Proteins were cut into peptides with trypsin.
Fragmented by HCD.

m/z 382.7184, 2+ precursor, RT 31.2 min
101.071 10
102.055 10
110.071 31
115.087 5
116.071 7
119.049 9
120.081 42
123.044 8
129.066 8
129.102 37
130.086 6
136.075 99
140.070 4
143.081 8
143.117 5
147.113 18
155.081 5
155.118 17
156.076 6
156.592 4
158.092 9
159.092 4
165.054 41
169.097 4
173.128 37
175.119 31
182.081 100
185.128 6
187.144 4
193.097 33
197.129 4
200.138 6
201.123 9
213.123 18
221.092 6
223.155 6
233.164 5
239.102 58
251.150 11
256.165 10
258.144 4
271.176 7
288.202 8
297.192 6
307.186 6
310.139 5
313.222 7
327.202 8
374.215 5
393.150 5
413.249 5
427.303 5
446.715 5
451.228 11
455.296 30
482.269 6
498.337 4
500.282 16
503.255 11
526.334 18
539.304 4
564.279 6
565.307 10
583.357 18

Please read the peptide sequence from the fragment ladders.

The precursor at m/z 382.7184 with charge 2+ has a neutral mass of 763.422 Da.

y ions, from the C-terminus, starting at water plus a proton (19.018):
y1 182.081: +163.063 = Y
y2 239.102: +57.021 = G
y3 310.139: +71.037 = A
Delta mass, final y ion to intact peptide (MH+): 454.29 = a gap, left open

b-ion series, N-terminus onward, starting at 1.007 (a proton):
b2 200.138: +199.131 = tentatively A + K, order unknown
b3 313.222: +113.084 = L/I
b5 455.296: +142.074 = perhaps A + A
b6 526.334: +71.038 = A
b7 583.357: +57.023 = G
Remainder from the last b ion to MH+ minus water: 163.06 = Y

Result: [199.131 Da]L[142.074 Da]AGY, incomplete where a mass is shown. Mass does not tell L from I, so L stands for either.

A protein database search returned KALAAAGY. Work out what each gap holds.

KA weighs 199.132, for the gap of 199.131.
AA weighs 142.074, for the gap of 142.074.
Whole peptide: calculated 763.423 Da, measured 763.422.

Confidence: fairly confident
Annotation:
136.075 Imm-Y
182.081 y1
200.138 b2
221.092 y2-H2O
239.102 y2
256.165 int(ALA)
310.139 y3
313.222 b3
327.202 int(ALAA)
427.303 a5
455.296 b5
498.337 a6
526.334 b6
583.357 b7